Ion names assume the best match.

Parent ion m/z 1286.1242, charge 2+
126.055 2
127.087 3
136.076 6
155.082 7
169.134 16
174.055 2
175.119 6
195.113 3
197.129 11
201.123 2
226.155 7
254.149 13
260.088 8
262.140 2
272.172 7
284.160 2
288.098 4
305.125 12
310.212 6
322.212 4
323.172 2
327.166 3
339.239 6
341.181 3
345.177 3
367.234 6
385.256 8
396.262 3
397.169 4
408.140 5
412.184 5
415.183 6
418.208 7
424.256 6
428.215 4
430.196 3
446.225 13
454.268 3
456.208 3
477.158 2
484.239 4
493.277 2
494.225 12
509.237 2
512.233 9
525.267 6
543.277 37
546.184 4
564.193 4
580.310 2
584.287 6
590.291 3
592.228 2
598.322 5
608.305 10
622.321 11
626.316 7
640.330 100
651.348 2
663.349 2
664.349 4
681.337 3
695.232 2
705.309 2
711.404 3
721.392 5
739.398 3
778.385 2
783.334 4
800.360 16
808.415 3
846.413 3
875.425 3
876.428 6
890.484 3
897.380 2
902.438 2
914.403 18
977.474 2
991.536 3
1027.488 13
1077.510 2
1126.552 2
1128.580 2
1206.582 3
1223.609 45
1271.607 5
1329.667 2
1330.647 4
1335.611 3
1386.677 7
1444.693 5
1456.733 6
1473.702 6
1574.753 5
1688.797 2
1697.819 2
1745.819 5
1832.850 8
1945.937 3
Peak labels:
640.330  y6
1223.609  y11
543.277  y5
914.403  y8
169.134  internal PV-CO
800.360  y7
254.149  internal GPV
446.225  y4
1027.488  y9
494.225  internal PPPSD
622.321  y6-H2O
197.129  internal PV
608.305  b7-H2O
1832.850  y17
260.088  b3
155.082  internal GP
626.316  b7
1386.677  y12
525.267  y5-H2O
1473.702  y13
424.256  internal PVIN
310.212  internal PVL
136.076  immonium Y
584.287  internal PVINC(+57.02)
367.234  internal LGPV
412.184  b5-H2O
598.322  a7
1745.819  y16
1574.753  y14
721.392  b8-H2O
783.334  y7-NH3
397.169  internal PPSD
428.215  y4-H2O
739.398  b8
1945.937  y18
1206.582  y11-NH3
454.268  internal PVLSG
711.404  a8
195.113  internal PP
430.196  b5
127.087  internal GP-CO
808.415  b9-H2O
681.337  internal PVINC(+57.02)P
897.380  y8-NH3
262.140  y2
201.123  internal LS
509.237  b6-H2O
1688.797  y15
1126.552  y10
Sequences that fit:
1. SN(+0.98)GLGPVLSGNTSYPVINC(+57.02)PPPSDK [95%]
PTMs: deamidation on N2 and carbamidomethylation on C19
Precursor error: +0.6 ppm
Precursor neutral mass: 2570.234 Da

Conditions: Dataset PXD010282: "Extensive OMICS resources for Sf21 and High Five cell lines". Species listed for the study: Spodoptera frugiperda and Trichoplusia ni. Recorded for this sample: strain: Sf21; material: cells; extract: tryptic peptides, high pH reversed-phase prefractionated; method: MaxQuant Andromeda peak list, HCD FTMS. The protease used was trypsin. Where isotope peaks gave a fragment's charge, it was converted to its singly charged m/z.